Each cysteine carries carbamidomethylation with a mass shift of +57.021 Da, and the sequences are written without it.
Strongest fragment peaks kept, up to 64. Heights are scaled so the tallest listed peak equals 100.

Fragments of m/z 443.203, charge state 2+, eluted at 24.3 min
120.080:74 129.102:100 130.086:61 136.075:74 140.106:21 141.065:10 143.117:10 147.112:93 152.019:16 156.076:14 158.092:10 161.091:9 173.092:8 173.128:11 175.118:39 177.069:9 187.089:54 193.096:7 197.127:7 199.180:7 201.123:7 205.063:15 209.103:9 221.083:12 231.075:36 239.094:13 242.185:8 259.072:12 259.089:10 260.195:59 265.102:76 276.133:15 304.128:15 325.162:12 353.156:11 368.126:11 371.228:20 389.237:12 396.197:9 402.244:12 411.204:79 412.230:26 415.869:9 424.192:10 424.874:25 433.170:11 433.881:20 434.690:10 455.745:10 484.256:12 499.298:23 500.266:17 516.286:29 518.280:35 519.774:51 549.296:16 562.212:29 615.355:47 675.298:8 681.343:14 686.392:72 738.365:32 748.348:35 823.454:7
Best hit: M[Oxidation]GYEELK
Probability correct: 0.99
Formula: C38H60N8O14S; Monoisotopic mass: 884.3950 Da; Matched intensity: 44%; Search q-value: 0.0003; Protein: Nebulin (Neb, A0A571BF58); Position in protein: 2512-2518; Protein's organism: Mus musculus; Neutral mass: 884.391 Da
Peak annotations:
- y1, 147.112
- y2, 260.195
- y3, 389.237
- y4, 518.280
- y5, 681.343
- y6, 738.365
- b2, 205.063
- b3, 368.126
- y1-H2O, 129.102
- y1-NH3, 130.086
- y2-H2O, 242.185
- y3-H2O, 371.228
- y4-H2O, 500.266
- b2-CH4SO, 141.065
- b3-CH4SO, 304.128
- b4-CH4SO, 433.170
- b5-CH4SO, 562.212
- b6-CH4SO, 675.298
- a2, 177.069
- p-CH4SO++, 411.204
- p-NH3++, 434.690
- immonium Y, 136.075

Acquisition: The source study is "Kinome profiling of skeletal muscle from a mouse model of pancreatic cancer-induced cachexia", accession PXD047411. The sample is from Mus musculus. Sample conditions: strain: C57BL/6J; material: quadriceps muscle; extract: multiplexed kinase inhibitor bead enrichment. Cleaved with trypsin. Precursors were fragmented using HCD; instrument: Q Exactive HF.